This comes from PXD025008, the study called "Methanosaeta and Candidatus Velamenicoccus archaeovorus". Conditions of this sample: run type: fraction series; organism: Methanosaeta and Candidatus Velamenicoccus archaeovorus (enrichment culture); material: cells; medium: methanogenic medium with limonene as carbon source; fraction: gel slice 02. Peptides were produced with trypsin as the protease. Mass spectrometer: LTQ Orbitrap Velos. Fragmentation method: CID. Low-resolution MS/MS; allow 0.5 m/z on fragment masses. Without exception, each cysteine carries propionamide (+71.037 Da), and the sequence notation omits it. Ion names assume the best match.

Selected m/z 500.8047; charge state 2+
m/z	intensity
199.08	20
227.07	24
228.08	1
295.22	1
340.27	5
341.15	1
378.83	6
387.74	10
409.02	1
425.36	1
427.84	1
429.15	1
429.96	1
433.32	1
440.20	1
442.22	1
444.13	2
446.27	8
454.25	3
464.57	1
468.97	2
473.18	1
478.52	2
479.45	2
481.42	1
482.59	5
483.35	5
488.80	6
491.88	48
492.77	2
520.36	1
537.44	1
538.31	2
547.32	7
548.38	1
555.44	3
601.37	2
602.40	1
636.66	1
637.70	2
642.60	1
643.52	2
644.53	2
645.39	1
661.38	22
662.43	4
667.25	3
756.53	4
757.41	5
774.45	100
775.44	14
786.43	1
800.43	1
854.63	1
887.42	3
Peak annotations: 446.27 -> y4+ | 547.32 -> y5+ | 661.38 -> y6+ | 774.45 -> y7+ | 387.74 -> y7++ | 887.42 -> y8+ | 227.07 -> b2+ | 340.27 -> b3+ | 454.25 -> b4+ | 555.44 -> b5+ | 756.53 -> y7-H2O+ | 757.41 -> y7-NH3+ | 378.83 -> y7-H2O++ | 199.08 -> a2+ | 491.88 -> p-H2O++ | 548.38 -> y5+ iso1 | 662.43 -> y6+ iso1 | 775.44 -> y7+ iso1
Likeliest peptide: LIINTPTTK, 0.99
Modifications: none
Monoisotopic mass: 999.5964 Da
Share of listed intensity explained: 81%
Neutral mass: 999.595 Da
Stretches of unproven order: P6-K9